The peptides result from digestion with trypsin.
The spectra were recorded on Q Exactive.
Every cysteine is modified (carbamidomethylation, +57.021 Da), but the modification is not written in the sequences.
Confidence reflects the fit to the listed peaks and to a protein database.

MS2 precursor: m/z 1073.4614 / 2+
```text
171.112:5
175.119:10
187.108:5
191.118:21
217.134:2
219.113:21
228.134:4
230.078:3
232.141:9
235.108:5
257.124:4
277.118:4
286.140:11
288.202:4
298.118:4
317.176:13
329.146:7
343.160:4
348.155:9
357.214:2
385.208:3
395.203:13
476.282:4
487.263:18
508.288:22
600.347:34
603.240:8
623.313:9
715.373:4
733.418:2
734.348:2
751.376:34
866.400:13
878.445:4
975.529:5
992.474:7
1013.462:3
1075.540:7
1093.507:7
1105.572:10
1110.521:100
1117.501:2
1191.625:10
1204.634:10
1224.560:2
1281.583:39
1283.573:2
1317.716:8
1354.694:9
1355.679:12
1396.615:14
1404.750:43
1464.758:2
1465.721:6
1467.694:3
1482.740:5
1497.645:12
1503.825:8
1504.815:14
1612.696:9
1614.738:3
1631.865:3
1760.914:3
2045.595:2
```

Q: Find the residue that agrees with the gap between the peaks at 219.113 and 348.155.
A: A difference of 129.042 is observed; it matches glutamate (E), residue mass 129.043.

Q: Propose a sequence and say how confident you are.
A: AFEWDTDGNPFDQDIYGR
Match probability: 99%
Alternatives: none

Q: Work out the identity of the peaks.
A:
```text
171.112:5 none
175.119:10 y1
187.108:5 none
191.118:21 a2
217.134:2 none
219.113:21 b2
228.134:4 none
230.078:3 none
232.141:9 y2
235.108:5 none
257.124:4 none
277.118:4 internal FE
286.140:11 none
288.202:4 none
298.118:4 none
317.176:13 none
329.146:7 none
343.160:4 none
348.155:9 b3
357.214:2 none
385.208:3 none
395.203:13 y3
476.282:4 none
487.263:18 none
508.288:22 y4
600.347:34 none
603.240:8 internal PFDQD
623.313:9 y5
715.373:4 none
733.418:2 none
734.348:2 y6-NH3
751.376:34 y6
866.400:13 y7
878.445:4 none
975.529:5 none
992.474:7 none
1013.462:3 y8
1075.540:7 none
1093.507:7 y9-NH3
1105.572:10 none
1110.521:100 y9
1117.501:2 none
1191.625:10 none
1204.634:10 none
1224.560:2 y10
1281.583:39 y11
1283.573:2 none
1317.716:8 none
1354.694:9 none
1355.679:12 none
1396.615:14 y12
1404.750:43 none
1464.758:2 none
1465.721:6 none
1467.694:3 none
1482.740:5 none
1497.645:12 y13
1503.825:8 none
1504.815:14 none
1612.696:9 y14
1614.738:3 none
1631.865:3 none
1760.914:3 none
2045.595:2 none
```